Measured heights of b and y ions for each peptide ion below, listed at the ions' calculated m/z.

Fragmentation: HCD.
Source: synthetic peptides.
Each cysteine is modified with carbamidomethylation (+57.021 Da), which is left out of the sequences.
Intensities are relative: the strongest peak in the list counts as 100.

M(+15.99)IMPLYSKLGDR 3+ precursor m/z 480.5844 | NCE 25
175.119 7 y1
230.629 1 y4 2+
261.127 16 b2
290.146 1 y2
294.677 2 y5 2+
338.193 3 y6 2+
347.167 8 y3
392.167 12 b3
419.725 4 y7 2+
460.251 15 y4
476.267 5 y8 2+
489.220 1 b4
524.793 99 y9 2+
588.346 4 y5
590.313 100 y10 2+
602.304 2 b5
633.317 1 b11 2+
646.855 8 y11 2+
675.378 9 y6
765.367 1 b6
838.442 7 y7
852.399 1 b7
951.526 2 y8
980.494 1 b8
1048.579 3 y9

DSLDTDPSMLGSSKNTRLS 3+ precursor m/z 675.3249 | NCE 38
106.050 13 y1
203.066 37 b2
446.746 4 y8 2+
475.257 8 y9 2+
476.283 11 y4
531.799 16 y10 2+
590.326 18 y5
597.319 14 y11 2+
640.835 14 y12 2+
689.361 100 y13 2+
718.421 14 y6
746.875 7 y14 2+
797.399 9 y15 2+
805.453 20 y7
892.485 24 y8
949.506 98 y9
1062.590 49 y10
1193.631 14 y11
1280.663 12 y12
1377.715 8 y13

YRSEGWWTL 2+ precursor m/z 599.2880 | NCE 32
132.102 29 y1
233.150 72 y2
320.172 3 b2
390.177 4 b6 2+
419.229 4 y3
483.217 4 b7 2+
533.741 3 b8 2+
536.246 11 b4
593.268 15 b5
779.347 100 b6
965.426 73 b7
1066.474 14 b8

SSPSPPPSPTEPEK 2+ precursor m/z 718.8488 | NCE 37
147.113 9 y1
175.071 4 b2
272.124 5 b3
276.155 2 y2
359.156 2 b4
373.208 30 y3
394.195 1 y7 2+
442.722 14 y8 2+
491.248 100 y9 2+
502.251 2 y4
539.774 58 y10 2+
603.298 1 y5
700.351 29 y6
787.383 9 y7
884.436 55 y8
981.489 67 y9
1078.542 35 y10
1165.573 6 y11

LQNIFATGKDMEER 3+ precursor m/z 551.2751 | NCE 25
175.119 2 y1
242.150 24 b2
304.162 4 y2
356.193 6 b3
404.187 1 y6 2+
432.698 2 y7 2+
433.204 1 y3
469.277 2 b4
483.221 3 y8 2+
518.740 6 y9 2+
564.245 2 y4
592.274 24 y10 2+
616.345 1 b5
648.816 12 y11 2+
674.832 1 b12 2+
679.272 4 y5
705.838 100 y12 2+
739.353 1 b13 2+
769.867 22 y13 2+
807.367 1 y6
845.452 1 b8
864.388 3 y7
965.436 3 y8
1036.473 3 y9
1183.541 4 y10
1296.625 1 y11

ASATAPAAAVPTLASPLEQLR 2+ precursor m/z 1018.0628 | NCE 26
159.076 1 b2
175.119 1 y1
230.114 1 b3
288.203 1 y2
331.161 4 b4
402.198 10 b5
416.262 2 y3
499.251 2 b6
545.304 1 y4
564.325 2 y10 2+
570.288 3 b7
612.851 1 y11 2+
641.325 6 b8
662.385 1 y12 2+
712.362 9 b9
755.441 6 y6
811.431 11 b10
817.467 17 y16 2+
842.473 8 y7
852.986 2 y17 2+
908.484 1 b11
913.510 7 y8
1009.531 1 b12
1026.594 2 y9
1122.615 1 b13
1127.642 2 y10
1193.652 1 b14
1224.695 100 y11
1280.684 1 b15
1323.763 15 y12
1394.800 13 y13
1465.837 5 y14
1536.874 2 y15
1633.927 23 y16
1704.964 1 y17

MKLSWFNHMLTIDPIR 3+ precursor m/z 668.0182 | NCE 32
175.119 19 y1
260.143 21 b2
288.203 2 y2
373.227 16 b3
385.256 100 y3
460.259 3 b4
500.283 9 y4
522.758 10 b8 2+
548.303 6 y9 2+
588.278 6 b9 2+
605.324 3 y10 2+
613.367 8 y5
644.820 2 b10 2+
646.338 4 b5
678.858 6 y11 2+
714.414 30 y6
771.898 10 y12 2+
809.399 2 b13 2+
815.414 28 y13 2+
827.499 37 y7
871.956 30 y14 2+
907.449 3 b7
914.468 2 b15 2+
936.003 5 y15 2+
958.539 22 y8
1044.508 5 b8
1095.598 8 y9
1209.641 6 y10
1356.709 2 y11

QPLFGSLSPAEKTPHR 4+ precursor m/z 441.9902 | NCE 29
175.119 18 y1
205.119 3 y3 2+
226.119 2 b2
255.643 2 y4 2+
312.178 3 y2
312.507 26 y8 3+
319.690 2 y5 2+
339.203 3 b3
341.517 8 y9 3+
384.212 5 y6 2+
408.223 2 y11 3+
409.231 22 y3
419.730 16 y7 2+
427.230 4 y12 3+
468.257 100 y8 2+
476.253 4 y13 3+
510.278 16 y4
511.773 41 y9 2+
543.293 4 b5
546.298 9 y15 3+
568.315 11 y10 2+
611.831 25 y11 2+
630.325 11 b6
638.373 12 y5
640.341 16 y12 2+
713.875 4 y13 2+
743.409 13 b7
767.416 12 y6
838.453 8 y7
935.506 2 y8
1222.654 2 y11

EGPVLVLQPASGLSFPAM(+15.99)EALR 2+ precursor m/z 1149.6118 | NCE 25
175.119 5 y1
288.203 1 y2
359.240 1 y3
383.193 7 b4
488.283 2 y4
496.277 22 b5
595.345 37 b6
708.429 30 b7
731.872 3 y14 2+
795.901 2 y15 2+
803.408 22 y7
836.488 57 b8
933.540 3 b9
950.476 9 y8
958.519 2 y18 2+
1004.578 2 b10
1037.508 13 y9
1056.580 3 y20 2+
1091.609 4 b11
1150.593 88 y10
1207.614 8 y11
1261.715 3 b13
1294.646 9 y12
1348.747 2 b14
1365.683 4 y13
1462.736 100 y14
1495.816 4 b15
1590.794 19 y15
1703.879 16 y16
1802.947 4 y17

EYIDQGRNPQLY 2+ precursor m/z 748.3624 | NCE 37
182.081 32 y1
293.113 100 b2
295.165 20 y2
406.197 5 b3
423.224 2 y3
520.277 15 y4
790.421 8 y6
847.442 52 y7
862.405 18 b7
975.501 60 y8
976.448 49 b8
1073.501 19 b9
1090.528 68 y9
1201.560 18 b10
1203.612 23 y10
1314.644 2 b11

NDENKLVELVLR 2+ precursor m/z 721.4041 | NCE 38
175.119 31 y1
230.077 41 b2
288.203 11 y2
359.120 24 b3
387.271 10 y3
473.163 5 b4
500.355 30 y4
542.348 1 y9 2+
601.258 2 b5
606.869 1 y10 2+
629.398 45 y5
664.383 1 y11 2+
714.342 8 b6
728.466 100 y6
813.410 2 b7
841.551 92 y7
942.453 1 b8
969.646 23 y8
1055.537 1 b9
1083.688 18 y9
1154.605 1 b10
1212.731 6 y10
1327.758 1 y11

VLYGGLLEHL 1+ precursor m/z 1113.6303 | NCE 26
269.161 38 y2
398.203 25 y3
490.266 7 b5
511.287 32 y4
603.350 27 b6
624.372 6 y5
681.393 14 y6
716.434 26 b7
738.414 32 y7
845.477 54 b8
901.478 39 y8
982.536 100 b9
1014.562 5 y9

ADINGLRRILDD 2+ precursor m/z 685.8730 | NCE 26
187.071 1 b2
249.072 3 y2
300.155 1 b3
362.156 1 y3
448.757 3 b8 2+
479.277 20 y8 2+
505.299 1 b9 2+
536.299 1 y9 2+
561.841 3 b10 2+
592.841 100 y10 2+
619.354 55 b11 2+
631.341 2 y5
650.354 1 y11 2+
740.405 2 b7